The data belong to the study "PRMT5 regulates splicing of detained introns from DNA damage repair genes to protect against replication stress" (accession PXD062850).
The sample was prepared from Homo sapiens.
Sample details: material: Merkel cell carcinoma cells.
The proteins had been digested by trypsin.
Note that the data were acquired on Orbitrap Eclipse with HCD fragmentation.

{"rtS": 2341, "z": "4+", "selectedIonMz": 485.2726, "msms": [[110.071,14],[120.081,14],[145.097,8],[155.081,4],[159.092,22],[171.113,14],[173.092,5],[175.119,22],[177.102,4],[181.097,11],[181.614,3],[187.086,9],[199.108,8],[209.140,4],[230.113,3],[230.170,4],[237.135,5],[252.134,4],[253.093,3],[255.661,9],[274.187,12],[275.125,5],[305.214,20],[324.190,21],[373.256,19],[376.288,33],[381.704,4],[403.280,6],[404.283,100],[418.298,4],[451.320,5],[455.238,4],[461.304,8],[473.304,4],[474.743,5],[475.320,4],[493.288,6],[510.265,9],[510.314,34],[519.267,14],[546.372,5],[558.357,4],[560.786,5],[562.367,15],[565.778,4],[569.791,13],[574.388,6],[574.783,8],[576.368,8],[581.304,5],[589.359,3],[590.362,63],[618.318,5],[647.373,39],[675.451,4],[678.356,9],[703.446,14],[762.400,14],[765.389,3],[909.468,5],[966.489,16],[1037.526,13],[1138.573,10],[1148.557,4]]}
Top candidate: [TMTpro]-VWLPTAGFDHHVVR
How sure: very strong, 99%
Elemental formula: C85[13C]7H137N23[15N]2O21 | Theoretical neutral mass: 1937.0596 Da | Intensity explained: 85% | Bond coverage: 13 of 13 | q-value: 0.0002 | Source protein: Phosphatidylinositol 4-kinase beta (PI4KB, Q9UBF8)
Explained peaks:
  404.283 b1
  590.362 b2
  647.373 y5
  510.314 y4
  376.288 a1
  159.092 imm(W)
  175.119 y1
  324.190 y5++
  305.214 tag ion
  373.256 y3
  966.489 y8
  562.367 a2
  519.267 y9++
  110.071 imm(H)
  171.113 internal PT-CO
  120.081 imm(F)
  762.400 y6
  703.446 b3
  1037.526 y9
  569.791 y10++
  274.187 y2
  181.097 internal PT-H2O
  1138.573 y10
  510.265 y9-H2O++
  255.661 y4++
  145.097 internal TA-CO
  199.108 internal PT
  493.288 y4-NH3
  618.318 y11++
  909.468 y7
  237.135 internal HV
  275.125 internal HH
  560.786 y10-H2O++
  474.743 y8-H2O++
  173.092 internal TA
  381.704 y6++
  455.238 y7++
  209.140 internal HV-CO
  155.081 internal TA-H2O
  675.451 a3
  230.113 internal TAG
  253.093 internal DH